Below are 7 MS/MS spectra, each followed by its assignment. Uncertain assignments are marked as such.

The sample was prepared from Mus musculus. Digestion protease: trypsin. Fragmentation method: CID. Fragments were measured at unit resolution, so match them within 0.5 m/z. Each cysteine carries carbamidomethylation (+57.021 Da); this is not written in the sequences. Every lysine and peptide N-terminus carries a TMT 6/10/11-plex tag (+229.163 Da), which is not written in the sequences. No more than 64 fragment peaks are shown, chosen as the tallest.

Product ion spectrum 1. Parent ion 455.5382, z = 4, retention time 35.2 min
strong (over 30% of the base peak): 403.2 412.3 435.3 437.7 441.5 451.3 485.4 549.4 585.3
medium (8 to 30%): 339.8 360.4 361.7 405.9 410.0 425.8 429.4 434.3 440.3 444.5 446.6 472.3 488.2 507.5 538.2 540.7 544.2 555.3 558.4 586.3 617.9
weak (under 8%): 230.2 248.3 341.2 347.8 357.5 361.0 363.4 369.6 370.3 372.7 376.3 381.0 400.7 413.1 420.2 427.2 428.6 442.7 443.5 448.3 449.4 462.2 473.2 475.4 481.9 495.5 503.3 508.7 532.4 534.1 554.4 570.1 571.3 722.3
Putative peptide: ELIHQVRPIQK
Confidence: more likely than not, 80%
Neutral mass: 1818.124 Da
Assignments: y7++ = 549.4, precursor-H2O++++ = 451.3, y8+++ = 412.3, y6++ = 485.4, b3 = 585.3, y8++ = 617.9, b5++ = 425.8, b4++ = 361.7, b3 isotope = 586.3, b2 = 472.3, y1 = 376.3, b2 isotope = 473.2

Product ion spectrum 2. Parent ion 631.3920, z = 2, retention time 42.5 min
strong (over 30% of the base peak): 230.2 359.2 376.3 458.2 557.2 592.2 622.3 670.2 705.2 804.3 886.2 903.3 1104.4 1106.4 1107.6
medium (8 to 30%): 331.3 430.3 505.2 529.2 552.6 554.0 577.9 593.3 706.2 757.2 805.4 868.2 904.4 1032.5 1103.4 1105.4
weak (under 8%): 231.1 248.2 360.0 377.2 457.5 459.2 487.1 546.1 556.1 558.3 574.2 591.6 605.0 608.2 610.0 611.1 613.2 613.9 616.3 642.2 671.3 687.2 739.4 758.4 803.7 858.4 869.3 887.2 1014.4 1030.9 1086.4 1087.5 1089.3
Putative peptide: EVVLSEK
Confidence: highly likely, 90%
Modifications: only the fixed ones
Calculated monoisotopic mass: 1260.7695 Da
Bonds covered: 6 of 6
Neutral mass: 1260.769 Da
Assignments: b3 = 557.2, y4 = 705.2, y3 = 592.2, y5 = 804.3, y6 = 903.3, b2 = 458.2, b1 = 359.2, b4 = 670.2, y1 = 376.3, precursor-H2O++ = 622.3, b6 = 886.2, y2 = 505.2, b5 = 757.2, a1 = 331.3, y6 isotope = 904.4, a2 = 430.3, b6-H2O = 868.2, y5 isotope = 805.4, y4 isotope = 706.2, y3 isotope = 593.3, a3 = 529.2, b4 isotope = 671.3, b3 isotope = 558.3, b2 isotope = 459.2, b6 isotope = 887.2, b1 isotope = 360.0, b5-H2O = 739.4, b5 isotope = 758.4, a6 = 858.4, y1 isotope = 377.2, y2-H2O = 487.1, y3-H2O = 574.2, b6-H2O isotope = 869.3, y4-H2O = 687.2

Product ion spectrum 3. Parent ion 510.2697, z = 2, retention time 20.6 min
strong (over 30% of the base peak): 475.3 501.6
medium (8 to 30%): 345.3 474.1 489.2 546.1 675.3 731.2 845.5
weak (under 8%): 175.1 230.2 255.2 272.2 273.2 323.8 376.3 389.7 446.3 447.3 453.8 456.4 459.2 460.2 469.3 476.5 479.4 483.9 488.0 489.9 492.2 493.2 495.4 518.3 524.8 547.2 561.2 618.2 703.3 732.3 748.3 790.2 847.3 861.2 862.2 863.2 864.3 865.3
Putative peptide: DESGLNR
Confidence: more likely than not, 75%
Neutral mass: 1018.525 Da
Assignments: precursor-H2O++ = 501.6, y5 = 546.1, b6 = 845.5, b5 = 731.2, y6 = 675.3, b1 = 345.3, b2 = 474.1, b4 = 618.2, y1 = 175.1, y2-NH3 = 272.2, a2 = 446.3, b3 = 561.2, a5 = 703.3, y5 isotope = 547.2, b5 isotope = 732.3

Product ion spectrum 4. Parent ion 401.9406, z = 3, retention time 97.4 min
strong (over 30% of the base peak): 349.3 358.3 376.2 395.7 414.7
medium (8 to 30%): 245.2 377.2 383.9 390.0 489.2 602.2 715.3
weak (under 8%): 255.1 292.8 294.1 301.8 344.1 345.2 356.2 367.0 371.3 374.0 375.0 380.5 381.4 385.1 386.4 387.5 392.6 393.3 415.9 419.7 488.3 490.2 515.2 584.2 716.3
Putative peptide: unidentified
Neutral mass: 1202.800 Da

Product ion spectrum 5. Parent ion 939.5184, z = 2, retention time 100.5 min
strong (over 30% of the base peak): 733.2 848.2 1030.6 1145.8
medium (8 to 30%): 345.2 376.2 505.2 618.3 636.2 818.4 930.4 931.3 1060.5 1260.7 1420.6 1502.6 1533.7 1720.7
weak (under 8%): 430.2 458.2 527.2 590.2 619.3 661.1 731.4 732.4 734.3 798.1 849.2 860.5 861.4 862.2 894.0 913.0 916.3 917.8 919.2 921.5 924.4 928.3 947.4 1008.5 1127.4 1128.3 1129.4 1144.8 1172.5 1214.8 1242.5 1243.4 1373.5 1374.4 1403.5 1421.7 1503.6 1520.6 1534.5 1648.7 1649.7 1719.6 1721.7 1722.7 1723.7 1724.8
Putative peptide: NIDMDVLETELK
Confidence: about even, 60%
Neutral mass: 1877.022 Da
Assignments: b7 = 1030.6, y5 = 848.2, precursor-H2O++ = 930.4, b9 = 1260.7, y3 = 618.3, b11 = 1502.6, b5 = 818.4, y1 = 376.2, y7 = 1060.5, y5 isotope = 849.2, b9-H2O = 1242.5, b11 isotope = 1503.6, y10-H2O = 1403.5, y3 isotope = 619.3

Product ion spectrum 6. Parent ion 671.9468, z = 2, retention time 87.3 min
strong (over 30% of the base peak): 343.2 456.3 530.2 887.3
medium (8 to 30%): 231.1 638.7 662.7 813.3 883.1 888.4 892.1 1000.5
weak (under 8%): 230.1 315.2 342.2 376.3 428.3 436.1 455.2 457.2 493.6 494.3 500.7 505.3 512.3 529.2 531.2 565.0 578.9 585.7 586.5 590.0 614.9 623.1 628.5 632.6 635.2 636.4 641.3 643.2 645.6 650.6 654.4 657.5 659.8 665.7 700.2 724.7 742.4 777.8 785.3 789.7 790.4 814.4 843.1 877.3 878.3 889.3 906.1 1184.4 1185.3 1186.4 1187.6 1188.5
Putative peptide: IIPFLPGK
Confidence: highly likely, 85%
Modifications: only the fixed ones
Calculated monoisotopic mass: 1341.8790 Da
Bonds covered: 6 of 7
Neutral mass: 1341.879 Da
Assignments: y6 = 887.3, b2 = 456.3, y3 = 530.2, b1 = 343.2, b5 = 813.3, precursor-H2O++ = 662.7, y7 = 1000.5, y6 isotope = 888.4, a2 = 428.3, y4 = 643.2, b4 = 700.2, b2 isotope = 457.2, y1 = 376.3, y3 isotope = 531.2, b5 isotope = 814.4, y5 = 790.4

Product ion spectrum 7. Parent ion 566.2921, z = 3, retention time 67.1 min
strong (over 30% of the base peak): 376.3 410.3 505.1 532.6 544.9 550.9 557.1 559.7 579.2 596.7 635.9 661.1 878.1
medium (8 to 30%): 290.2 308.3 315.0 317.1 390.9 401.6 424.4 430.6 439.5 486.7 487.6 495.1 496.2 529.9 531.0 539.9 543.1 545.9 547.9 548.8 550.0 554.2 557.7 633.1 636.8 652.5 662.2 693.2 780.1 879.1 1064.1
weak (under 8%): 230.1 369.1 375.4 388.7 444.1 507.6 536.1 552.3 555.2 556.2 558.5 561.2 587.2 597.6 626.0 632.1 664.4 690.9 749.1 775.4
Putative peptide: MAESTEWQEK
Confidence: highly likely, 85%
Modifications: only the fixed ones
Calculated monoisotopic mass: 1695.8544 Da
Bonds covered: 6 of 9
Protein's organism: Mus musculus
Neutral mass: 1695.854 Da
Assignments: b7++ = 532.6, b9++ = 661.1, y2 = 505.1, b6 = 878.1, y1 = 376.3, b8++ = 596.7, y4++ = 410.3, y3 or y8++ = 633.1, y3++ = 317.1, b3-H2O = 543.1, b6++ = 439.5, b7 = 1064.1, b6 isotope = 879.1, b6-H2O++ = 430.6, b3 = 561.2, b5 = 749.1